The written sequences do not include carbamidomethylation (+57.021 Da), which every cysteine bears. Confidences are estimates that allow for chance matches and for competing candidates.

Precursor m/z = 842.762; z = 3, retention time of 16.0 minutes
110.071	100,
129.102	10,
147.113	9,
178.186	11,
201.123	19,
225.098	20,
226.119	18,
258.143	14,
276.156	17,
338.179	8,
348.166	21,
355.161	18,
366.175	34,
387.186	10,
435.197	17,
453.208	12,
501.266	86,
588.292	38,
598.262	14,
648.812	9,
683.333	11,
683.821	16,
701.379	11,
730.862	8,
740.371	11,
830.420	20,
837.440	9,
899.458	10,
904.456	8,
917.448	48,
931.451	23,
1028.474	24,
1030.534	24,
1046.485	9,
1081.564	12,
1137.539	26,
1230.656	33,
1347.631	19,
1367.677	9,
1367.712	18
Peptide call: EVHSYLTDTLHSLISELSPQEK
Estimated confidence: firm, 99%
Mods: none
Chemical formula: C111H176N28O39
Intensity explained: 80%
Explained peaks:
110.071	100 "H immonium",
129.102	10 "y1-H2O",
147.113	9 "y1",
178.186	11 "unknown",
201.123	19 "a2",
225.098	20 "internal HS",
226.119	18 "internal PQ",
258.143	14 "y2-H2O",
276.156	17 "y2",
338.179	8 "a3",
348.166	21 "b3-H2O",
355.161	18 "internal PQE",
366.175	34 "b3",
387.186	10 "y3-NH3",
435.197	17 "b4-H2O",
453.208	12 "b4",
501.266	86 "y4",
588.292	38 "y5",
598.262	14 "b5-H2O",
648.812	9 "b11++",
683.333	11 "b12-H2O++",
683.821	16 "unknown",
701.379	11 "y6",
730.862	8 "unknown",
740.371	11 "unknown",
830.420	20 "unknown",
837.440	9 "unknown",
899.458	10 "y16++",
904.456	8 "b16-H2O++",
917.448	48 "y8",
931.451	23 "unknown",
1028.474	24 "b9-H2O",
1030.534	24 "y9",
1046.485	9 "b9",
1081.564	12 "unknown",
1137.539	26 "unknown",
1230.656	33 "y11",
1347.631	19 "unknown",
1367.677	9 "unknown",
1367.712	18 "y12"

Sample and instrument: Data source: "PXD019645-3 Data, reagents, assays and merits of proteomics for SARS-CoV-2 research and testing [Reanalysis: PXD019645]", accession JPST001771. Conditions of this sample: material: cells. The protease used was trypsin. Run on Orbitrap Fusion Lumos.